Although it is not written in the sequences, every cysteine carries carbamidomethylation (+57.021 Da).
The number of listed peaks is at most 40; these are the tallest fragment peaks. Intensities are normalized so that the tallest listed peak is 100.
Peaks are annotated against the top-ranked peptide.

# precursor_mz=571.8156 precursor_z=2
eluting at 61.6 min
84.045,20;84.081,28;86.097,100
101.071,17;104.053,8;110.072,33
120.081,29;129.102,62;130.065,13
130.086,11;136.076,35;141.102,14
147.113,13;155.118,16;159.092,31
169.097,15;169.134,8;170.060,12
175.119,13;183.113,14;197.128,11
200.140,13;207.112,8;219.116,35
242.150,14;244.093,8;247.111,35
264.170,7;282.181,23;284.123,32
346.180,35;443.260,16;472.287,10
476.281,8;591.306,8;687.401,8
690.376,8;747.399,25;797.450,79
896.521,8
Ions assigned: {"y1": 175.119, "y4": 472.287, "y7": 797.450, "y8": 896.521, "b2": 247.111, "b3": 346.180, "b2-CH4SO": 183.113, "b3-CH4SO": 282.181, "a2": 219.116, "Imm-E-H2O": 84.045, "Imm-L/I": 86.097, "Imm-M": 104.053}
Ranking:
#1 M(+15.99)VVPVESPLR - strong, 90%
Modified residues: oxidation on M1 | Monoisotopic mass: 1141.6165 Da | Precursor error: +0.1 ppm | Order not fixed by the main ion series: M1-V2, P4-E6, S7-L9

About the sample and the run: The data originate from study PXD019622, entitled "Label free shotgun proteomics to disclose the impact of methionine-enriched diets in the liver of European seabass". Source organism: Dicentrarchus labrax. Sample details: material: liver; time: 85 days of feeding. The digest was prepared with trypsin. Instrument for these spectra: Q Exactive.